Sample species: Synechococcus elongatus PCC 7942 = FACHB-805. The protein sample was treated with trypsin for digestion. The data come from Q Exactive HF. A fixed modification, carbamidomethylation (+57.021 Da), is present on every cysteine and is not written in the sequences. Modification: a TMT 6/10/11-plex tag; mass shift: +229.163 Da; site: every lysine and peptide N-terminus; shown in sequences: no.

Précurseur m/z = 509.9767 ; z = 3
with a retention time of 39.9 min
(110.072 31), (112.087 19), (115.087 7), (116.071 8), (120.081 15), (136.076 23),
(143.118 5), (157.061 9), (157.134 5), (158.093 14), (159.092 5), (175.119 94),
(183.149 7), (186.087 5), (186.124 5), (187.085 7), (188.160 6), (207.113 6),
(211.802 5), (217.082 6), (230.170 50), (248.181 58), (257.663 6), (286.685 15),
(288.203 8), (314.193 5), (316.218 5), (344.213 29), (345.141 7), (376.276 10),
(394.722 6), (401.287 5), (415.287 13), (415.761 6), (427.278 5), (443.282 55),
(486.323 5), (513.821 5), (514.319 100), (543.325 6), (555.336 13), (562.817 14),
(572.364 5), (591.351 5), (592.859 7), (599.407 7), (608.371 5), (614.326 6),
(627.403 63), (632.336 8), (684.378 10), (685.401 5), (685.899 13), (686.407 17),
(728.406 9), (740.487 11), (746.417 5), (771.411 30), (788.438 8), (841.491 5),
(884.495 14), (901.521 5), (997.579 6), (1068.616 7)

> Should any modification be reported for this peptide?
No modifications to list.

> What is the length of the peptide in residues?
A total of 11 residues.

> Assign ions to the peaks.
y1 +R (175.119), y4 +QIR (572.364), y4++ (286.685), y6 +SE (788.438), y6++ (394.722), y7 +L (901.521), y9++ +AL (543.325), y10++ +V (592.859), b1 +N (344.213), b2 +V (443.282), b3 +A (514.319), b4 +L (627.403), b5 +L (740.487), y1-NH3 (158.093), y2-NH3 (314.193), y3-NH3 (427.278), y4-NH3 (555.336), y5-NH3 (684.378), y6-NH3 (771.411), y7-NH3 (884.495), y8-NH3 (997.579), y9-NH3 (1068.616), a1 (316.218), a2 (415.287), a3 (486.323), a4 (599.407), internal SE (217.082), internal SEQ (345.141), immonium R-NH3 (112.087), whole tag (230.170)

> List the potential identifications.
NVALLSEQIRR
Assignment confidence: 99%
Could also be: n/a

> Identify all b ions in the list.
b1, b2, b3, b4 and b5.

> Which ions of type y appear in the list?
y1, y4, y6, y7, y9 and y10.

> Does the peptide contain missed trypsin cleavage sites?
1; cleavage was missed after R10.

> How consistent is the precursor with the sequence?
Compared with the calculated m/z (509.9771), the error amounts to -0.8 ppm.